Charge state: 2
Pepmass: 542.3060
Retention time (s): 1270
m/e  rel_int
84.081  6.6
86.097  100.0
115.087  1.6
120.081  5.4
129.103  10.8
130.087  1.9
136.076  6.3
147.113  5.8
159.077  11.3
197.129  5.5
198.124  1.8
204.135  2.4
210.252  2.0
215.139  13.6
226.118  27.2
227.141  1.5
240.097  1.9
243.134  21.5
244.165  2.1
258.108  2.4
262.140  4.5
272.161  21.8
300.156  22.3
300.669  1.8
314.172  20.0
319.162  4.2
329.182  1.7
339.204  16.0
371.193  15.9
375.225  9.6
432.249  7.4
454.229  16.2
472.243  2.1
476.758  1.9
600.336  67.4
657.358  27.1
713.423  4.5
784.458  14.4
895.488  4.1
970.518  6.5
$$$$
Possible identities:
#1 (+57.02)-IEAIPQIDK - fair, 70%
#2 IE(+57.02)AIPQIDK - speculative, 20%
The peaks do not settle the modification site.
Protein match: Glutathione S-transferase class-mu 26 kDa isozyme (P08515)
Position in protein: 183-191
Observed mass: 1082.597 Da
Peak annotations for the leading candidate: {"imm K-NH3": 84.081, "imm L/I": 86.097, "y1-H2O": 129.103, "y1-NH3": 130.087, "y1": 147.113, "int(PQ-CO)": 198.124, "int(PQ)": 226.118, "y2": 262.140, "a2": 272.161, "b2": 300.156, "y5++": 300.669, "int(EAI)": 314.172, "int(IPQ)": 339.204, "b3": 371.193, "y3": 375.225, "int(PQID)": 454.229, "y5": 600.336, "y6": 713.423, "y7": 784.458, "y8-H2O": 895.488}

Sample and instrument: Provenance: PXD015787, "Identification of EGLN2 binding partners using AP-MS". Biological source: Homo sapiens. The sample: material: cell lysate GST pull-down; extract: GST affinity purification, tryptic peptides. Enzyme used for proteolysis: trypsin. Which instrument and fragmentation? Q Exactive and HCD.